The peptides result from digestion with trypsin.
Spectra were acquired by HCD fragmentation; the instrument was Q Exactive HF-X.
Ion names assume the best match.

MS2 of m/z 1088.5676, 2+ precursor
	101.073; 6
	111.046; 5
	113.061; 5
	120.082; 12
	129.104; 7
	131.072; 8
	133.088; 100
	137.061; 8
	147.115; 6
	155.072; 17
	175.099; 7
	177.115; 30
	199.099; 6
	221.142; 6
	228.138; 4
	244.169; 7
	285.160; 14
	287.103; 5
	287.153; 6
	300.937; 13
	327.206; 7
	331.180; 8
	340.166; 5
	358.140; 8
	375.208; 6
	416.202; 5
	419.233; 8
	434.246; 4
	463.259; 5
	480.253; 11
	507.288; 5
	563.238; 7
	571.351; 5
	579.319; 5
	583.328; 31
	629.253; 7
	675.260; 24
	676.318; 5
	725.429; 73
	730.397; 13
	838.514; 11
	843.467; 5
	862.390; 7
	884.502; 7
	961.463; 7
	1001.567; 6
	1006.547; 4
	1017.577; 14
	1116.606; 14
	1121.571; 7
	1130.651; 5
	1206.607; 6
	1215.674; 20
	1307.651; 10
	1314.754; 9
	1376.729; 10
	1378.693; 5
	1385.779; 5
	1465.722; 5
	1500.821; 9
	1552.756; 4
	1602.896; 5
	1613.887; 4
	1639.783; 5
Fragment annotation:
y1 147.115
y5 571.351
y7 725.429
y8 838.514
y9 1001.567
y10 1116.606
y11 1215.674
y12 1314.754
y13 1385.779
y14 1500.821
y15 1613.887
b3 285.160
b4 416.202
b5 563.238
b6 676.318
b8 862.390
b9 961.463
a2 129.104
internal PGPLD 480.253
internal PGPLDV 579.319
imm. Q 101.073
Peptide matches:
1) GVQMM(+15.99)LDAVVDYLPGPLDVK (high, 95%)
Modified residues: oxidation on M5 | Formula: C97H158N22O30S2 | Calculated mass: 2175.0956 Da | Precursor mass error: +11.5 ppm | Bonds covered: 13 of 19 | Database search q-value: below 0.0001 | Observed mass: 2175.121 Da | Order taken from the database: G1-Q3, P14-G15, P16-V19